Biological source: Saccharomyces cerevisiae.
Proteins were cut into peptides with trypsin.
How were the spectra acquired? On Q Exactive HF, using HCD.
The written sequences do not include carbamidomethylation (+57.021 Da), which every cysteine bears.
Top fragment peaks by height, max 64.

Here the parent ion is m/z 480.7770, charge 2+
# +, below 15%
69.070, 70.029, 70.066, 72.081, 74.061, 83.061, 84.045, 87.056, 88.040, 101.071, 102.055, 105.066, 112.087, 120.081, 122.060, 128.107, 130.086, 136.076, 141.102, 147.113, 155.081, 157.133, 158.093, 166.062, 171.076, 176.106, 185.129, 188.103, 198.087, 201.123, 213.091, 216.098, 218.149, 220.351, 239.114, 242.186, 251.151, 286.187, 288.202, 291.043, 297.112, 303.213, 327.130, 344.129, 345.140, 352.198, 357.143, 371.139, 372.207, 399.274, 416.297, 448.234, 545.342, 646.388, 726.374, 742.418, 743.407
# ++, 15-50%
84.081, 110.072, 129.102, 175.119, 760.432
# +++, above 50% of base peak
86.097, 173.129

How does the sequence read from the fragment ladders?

In neutral form, the 2+ precursor at m/z 480.7770 has a mass of 959.539 Da.

With water plus a proton (19.018) as the starting point, the y ladder from the C-terminus reads:
y1 175.119: +156.101 = R
y2 303.213: +128.094 = K
y3 416.297: +113.084 = L/I
y4 545.342: +129.045 = E
y5 646.388: +101.046 = T
y6 760.432: +114.044 = N
From the last y ion to the intact peptide (MH+): 200.11 = a gap that may be L/I + S, or T + V (this step gives no order)

Sequence with mass gaps: <200.11>NTELKR. Each L may be isoleucine.

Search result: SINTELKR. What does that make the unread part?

SI accounts for the 200.11 gap (calc. 200.116).
Total: 959.540 Da calculated, 959.539 Da from the precursor.

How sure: confident, 99%
Assigned peaks:
ion	m/z
y1	175.119
y2	303.213
y3	416.297
y4	545.342
y5	646.388
y6	760.432
b2	201.123
y1-NH3	158.093
y2-NH3	286.187
y3-NH3	399.274
y6-H2O	742.418
y6-NH3	743.407
y6-NH3^2	372.207
a2	173.129
int(NT-CO)	188.103
int(NT-H2O)	198.087
int(NT)	216.098
int(LK)	242.186
int(NTE-H2O)	327.130
int(NTE)	345.140
immonium T	74.061
immonium E-H2O	84.045
immonium K-NH3	84.081
immonium L/I	86.097
immonium N	87.056
immonium E	102.055
immonium R-NH3	112.087